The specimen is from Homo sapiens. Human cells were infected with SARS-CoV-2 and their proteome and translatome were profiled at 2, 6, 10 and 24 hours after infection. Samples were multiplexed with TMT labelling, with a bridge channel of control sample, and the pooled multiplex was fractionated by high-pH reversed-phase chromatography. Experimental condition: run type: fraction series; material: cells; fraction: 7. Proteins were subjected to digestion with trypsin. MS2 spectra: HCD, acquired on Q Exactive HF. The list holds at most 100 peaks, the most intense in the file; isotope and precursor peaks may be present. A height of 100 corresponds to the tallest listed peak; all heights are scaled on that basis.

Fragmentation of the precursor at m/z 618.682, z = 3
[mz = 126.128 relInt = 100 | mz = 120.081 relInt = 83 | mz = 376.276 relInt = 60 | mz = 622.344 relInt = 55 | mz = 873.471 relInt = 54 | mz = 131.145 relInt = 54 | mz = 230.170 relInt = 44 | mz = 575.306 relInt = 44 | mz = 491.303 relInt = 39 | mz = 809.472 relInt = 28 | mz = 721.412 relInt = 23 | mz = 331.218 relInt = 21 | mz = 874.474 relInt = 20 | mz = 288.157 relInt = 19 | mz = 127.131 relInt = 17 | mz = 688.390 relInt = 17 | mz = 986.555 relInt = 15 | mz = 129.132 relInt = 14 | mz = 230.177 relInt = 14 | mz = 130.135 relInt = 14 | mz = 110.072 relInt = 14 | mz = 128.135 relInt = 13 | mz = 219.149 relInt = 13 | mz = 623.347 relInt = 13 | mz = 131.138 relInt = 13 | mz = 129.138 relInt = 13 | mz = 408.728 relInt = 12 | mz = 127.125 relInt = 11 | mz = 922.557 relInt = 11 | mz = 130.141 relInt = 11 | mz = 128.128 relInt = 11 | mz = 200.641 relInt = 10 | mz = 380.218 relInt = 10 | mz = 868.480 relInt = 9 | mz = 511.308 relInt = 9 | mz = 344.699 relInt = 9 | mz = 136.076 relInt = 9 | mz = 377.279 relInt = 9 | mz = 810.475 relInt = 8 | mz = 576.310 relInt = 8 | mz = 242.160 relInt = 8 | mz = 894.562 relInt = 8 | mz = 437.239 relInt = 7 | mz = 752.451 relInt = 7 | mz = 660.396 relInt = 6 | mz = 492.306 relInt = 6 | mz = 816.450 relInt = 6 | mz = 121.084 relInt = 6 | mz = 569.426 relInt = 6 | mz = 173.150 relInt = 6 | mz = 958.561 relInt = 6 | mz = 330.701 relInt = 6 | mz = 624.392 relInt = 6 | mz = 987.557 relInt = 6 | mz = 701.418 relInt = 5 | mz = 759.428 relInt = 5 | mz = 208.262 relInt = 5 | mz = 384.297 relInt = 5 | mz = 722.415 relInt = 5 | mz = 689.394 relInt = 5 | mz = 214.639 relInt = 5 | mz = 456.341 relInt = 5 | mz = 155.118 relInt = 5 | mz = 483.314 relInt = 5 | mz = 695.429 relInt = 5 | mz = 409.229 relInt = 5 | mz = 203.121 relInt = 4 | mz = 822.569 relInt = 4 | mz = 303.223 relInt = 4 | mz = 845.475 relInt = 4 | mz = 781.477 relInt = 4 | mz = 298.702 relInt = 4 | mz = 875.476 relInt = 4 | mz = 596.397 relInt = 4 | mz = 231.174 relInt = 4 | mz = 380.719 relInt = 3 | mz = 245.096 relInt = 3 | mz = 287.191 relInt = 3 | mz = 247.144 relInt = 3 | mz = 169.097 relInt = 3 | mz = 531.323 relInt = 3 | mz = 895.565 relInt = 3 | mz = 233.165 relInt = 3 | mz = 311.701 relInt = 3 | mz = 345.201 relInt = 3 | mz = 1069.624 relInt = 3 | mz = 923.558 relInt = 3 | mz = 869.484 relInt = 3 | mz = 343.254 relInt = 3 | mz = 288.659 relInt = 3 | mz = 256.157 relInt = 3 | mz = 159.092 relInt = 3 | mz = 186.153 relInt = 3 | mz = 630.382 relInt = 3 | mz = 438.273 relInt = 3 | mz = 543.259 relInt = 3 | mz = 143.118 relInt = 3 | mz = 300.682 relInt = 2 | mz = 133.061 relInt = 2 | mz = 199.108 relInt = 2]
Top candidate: [+229.1629]-TPM[+15.9949]IAGGLFVMDK[+229.1629], 0.99
Modifications: a TMT 6/10/11-plex tag on the N-terminus, oxidation on M3 and a TMT 6/10/11-plex tag on K13 | Calculated monoisotopic mass: 1853.0197 Da | Share of listed intensity explained: 79% | Bonds covered: 11 of 12 | Organism: Homo sapiens | Precursor neutral mass: 1853.024 Da
Peaks accounted for: y1 at 376.28 | y2 at 491.30 | y3 at 622.34 | y4 at 721.41 | y5 at 868.48 | b1 at 331.22 | b3 at 575.31 | b4 at 688.39 | b5 at 759.43 | b6 at 816.45 | b7 at 873.47 | b8 at 986.56 | b3-CH4SO at 511.31 | b4-CH4SO at 624.39 | b5-CH4SO at 695.43 | b6-CH4SO at 752.45 | b7-CH4SO at 809.47 | b8-CH4SO at 922.56 | b9-CH4SO at 1069.62 | a1 at 303.22 | a4 at 660.40 | a7 at 845.48 | a8 at 958.56 | FV-CO internal at 219.15 | PM[+15.9949] internal at 245.10 | FV internal at 247.14 | PM[+15.9949]IAGG internal at 543.26 | imm F at 120.08 | intact tag at 230.17 | reporter ion at 126.13 | reporter ion at 127.13 | reporter ion at 127.13 | reporter ion at 128.13 | reporter ion at 128.14 | reporter ion at 129.13 | reporter ion at 129.14 | reporter ion at 130.14 | reporter ion at 130.14 | reporter ion at 131.14 | reporter ion at 131.15 | imm F M+1 at 121.08 | intact tag M+1 at 231.17 | y1 M+1 at 377.28 | y2 M+1 at 492.31 | b3 M+1 at 576.31 | y3 M+1 at 623.35 | b4 M+1 at 689.39 | y4 M+1 at 722.42 | b7-CH4SO M+1 at 810.48 | y5 M+1 at 869.48 | b7 M+1 at 874.47 | b7 M+2 at 875.48 | b8-CH4SO M+1 at 923.56 | b8 M+1 at 987.56